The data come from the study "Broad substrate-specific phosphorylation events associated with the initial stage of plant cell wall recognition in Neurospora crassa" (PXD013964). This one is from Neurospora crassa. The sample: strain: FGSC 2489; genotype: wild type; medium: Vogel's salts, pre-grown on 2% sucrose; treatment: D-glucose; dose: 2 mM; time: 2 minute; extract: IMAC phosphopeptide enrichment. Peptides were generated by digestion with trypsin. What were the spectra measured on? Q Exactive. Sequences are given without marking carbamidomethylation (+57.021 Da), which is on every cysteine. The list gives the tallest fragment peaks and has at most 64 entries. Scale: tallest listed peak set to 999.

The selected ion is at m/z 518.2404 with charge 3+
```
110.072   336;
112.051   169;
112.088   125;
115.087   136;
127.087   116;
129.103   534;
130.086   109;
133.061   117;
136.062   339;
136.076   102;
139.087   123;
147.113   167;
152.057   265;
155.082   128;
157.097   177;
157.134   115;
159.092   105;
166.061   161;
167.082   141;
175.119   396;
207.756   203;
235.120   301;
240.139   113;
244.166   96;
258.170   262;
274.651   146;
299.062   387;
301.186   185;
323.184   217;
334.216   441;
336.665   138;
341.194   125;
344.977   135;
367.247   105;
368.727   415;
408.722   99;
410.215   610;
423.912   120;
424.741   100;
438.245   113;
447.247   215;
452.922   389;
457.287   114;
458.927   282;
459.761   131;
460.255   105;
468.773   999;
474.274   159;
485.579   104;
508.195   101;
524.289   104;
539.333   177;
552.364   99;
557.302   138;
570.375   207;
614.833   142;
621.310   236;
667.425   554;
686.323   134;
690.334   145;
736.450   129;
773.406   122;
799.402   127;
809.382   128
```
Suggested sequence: SPRS[+79.9663]PNS[+79.9663]PLRGPK (prob. 55%); S[+79.9663]PRSPNS[+79.9663]PLRGPK (prob. 45%)
Protein match: Uncharacterized protein (NCU07192, Q1K5V2)
Protein positions: 34-46
Fragment ions, assuming the first: b4-H3PO4 = 410.215, y6 = 667.425, y1-H2O = 129.103, y6²⁺ = 334.216, y7-H3PO4²⁺ = 368.727, b6-H3PO4 = 621.310, b3-H2O = 323.184, y5 = 570.375, y3 = 301.186, a2 = 157.097, y1 = 147.113, y9-H3PO4²⁺ = 474.274, b2-H2O = 167.082, y7-H3PO4 = 736.450, imm(R-NH3) = 112.088, b3 = 341.194, y4 = 457.287, y1-NH3 = 130.086, internal-PLR = 367.247, p-H3PO4³⁺ = 485.579, b4 = 508.195, y2 = 244.166